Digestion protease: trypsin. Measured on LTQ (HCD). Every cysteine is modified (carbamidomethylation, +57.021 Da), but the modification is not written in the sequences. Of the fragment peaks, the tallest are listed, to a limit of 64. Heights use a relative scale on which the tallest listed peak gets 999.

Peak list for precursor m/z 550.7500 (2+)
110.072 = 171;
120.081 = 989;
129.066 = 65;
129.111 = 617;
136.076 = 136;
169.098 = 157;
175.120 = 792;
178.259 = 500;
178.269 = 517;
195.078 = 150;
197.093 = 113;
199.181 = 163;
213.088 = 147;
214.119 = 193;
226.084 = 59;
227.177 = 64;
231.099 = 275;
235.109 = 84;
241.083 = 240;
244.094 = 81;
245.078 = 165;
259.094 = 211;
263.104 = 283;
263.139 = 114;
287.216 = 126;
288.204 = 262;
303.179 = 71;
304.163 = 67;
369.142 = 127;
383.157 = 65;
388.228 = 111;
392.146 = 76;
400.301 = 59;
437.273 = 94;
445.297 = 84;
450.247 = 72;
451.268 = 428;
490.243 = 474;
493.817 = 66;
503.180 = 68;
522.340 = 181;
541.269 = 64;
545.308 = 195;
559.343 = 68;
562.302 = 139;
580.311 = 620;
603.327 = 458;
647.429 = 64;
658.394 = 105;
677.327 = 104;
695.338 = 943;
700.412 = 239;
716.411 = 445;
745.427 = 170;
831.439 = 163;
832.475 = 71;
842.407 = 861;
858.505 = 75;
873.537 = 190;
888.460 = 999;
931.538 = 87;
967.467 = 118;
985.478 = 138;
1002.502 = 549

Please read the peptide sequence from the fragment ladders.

Precursor m/z 550.7500, charge 2+, neutral mass 1099.485 Da.

With water plus a proton (19.018) as the starting point, the y ladder from the C-terminus reads:
y1 175.120: +156.102 = R
y2 288.204: +113.084 = L/I
y3 451.268: +163.064 = Y
y4 580.311: +129.043 = E
y5 695.338: +115.027 = D
y6 842.407: +147.069 = F
Interval from the last y ion to the full peptide (MH+): 258.09 = a mass that would fit E + E

Putting the steps together: <258.09>FDEYLR. This is not a full sequence. Mass does not tell L from I, so L stands for either.

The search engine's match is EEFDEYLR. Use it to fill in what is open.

The gap of 258.09 is EE, calculated 258.085.
Its calculated mass is 1099.482 Da, and the precursor gives 1099.485.

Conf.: confident, 99%
Ions assigned: Imm-F = 120.08; Imm-Y = 136.08; y1 = 175.12; a2 = 231.10; b2-H2O = 241.08; b2 = 259.09; y2 = 288.20; internal EFD = 392.15; y3 = 451.27; b4-H2O = 503.18; y4-H2O = 562.30; y4 = 580.31; y5-H2O = 677.33; y5 = 695.34; y6 = 842.41
Probably co-isolated: VNGDLIWER (2+, m/z 551.29): b2 = 214.12; y2 = 304.16; y3 = 490.24; y4 = 603.33; y5 = 716.41; y6 = 831.44; y7 = 888.46; y8 = 1002.50